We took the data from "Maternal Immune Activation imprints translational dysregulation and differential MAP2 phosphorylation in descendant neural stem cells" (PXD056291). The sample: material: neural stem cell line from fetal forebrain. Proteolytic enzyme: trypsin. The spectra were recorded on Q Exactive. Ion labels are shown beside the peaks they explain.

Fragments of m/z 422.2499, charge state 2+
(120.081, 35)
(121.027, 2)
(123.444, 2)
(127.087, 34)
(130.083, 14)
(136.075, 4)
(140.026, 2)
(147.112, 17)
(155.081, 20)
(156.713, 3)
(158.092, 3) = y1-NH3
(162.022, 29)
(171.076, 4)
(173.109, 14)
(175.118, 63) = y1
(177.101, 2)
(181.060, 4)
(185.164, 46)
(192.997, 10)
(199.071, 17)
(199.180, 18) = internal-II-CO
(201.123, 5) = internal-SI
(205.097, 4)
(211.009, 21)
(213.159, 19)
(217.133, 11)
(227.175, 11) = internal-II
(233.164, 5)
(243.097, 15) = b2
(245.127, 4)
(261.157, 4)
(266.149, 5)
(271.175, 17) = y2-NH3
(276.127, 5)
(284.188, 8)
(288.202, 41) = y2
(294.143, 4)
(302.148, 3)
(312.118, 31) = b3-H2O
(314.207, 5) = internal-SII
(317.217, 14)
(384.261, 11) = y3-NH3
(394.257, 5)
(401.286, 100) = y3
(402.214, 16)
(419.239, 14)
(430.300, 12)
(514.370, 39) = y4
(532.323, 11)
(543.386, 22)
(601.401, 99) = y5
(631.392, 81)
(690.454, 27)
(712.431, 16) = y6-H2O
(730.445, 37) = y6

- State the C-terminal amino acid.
  Arginine, symbol R.

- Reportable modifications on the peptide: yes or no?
  Yes, list acetylation on the N-terminus.

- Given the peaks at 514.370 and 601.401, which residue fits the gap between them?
  The distance between the peaks is 87.031, which fits the residue mass of serine (S), 87.032.

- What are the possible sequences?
  1) (ac)-AESIIIR (99%)
Probably co-isolated: GPFLLGIK (2+, m/z 422.77): y1 147.112, b2 155.081, b3 302.148, y3 317.217, y4 430.300, y5 543.386, y6 690.454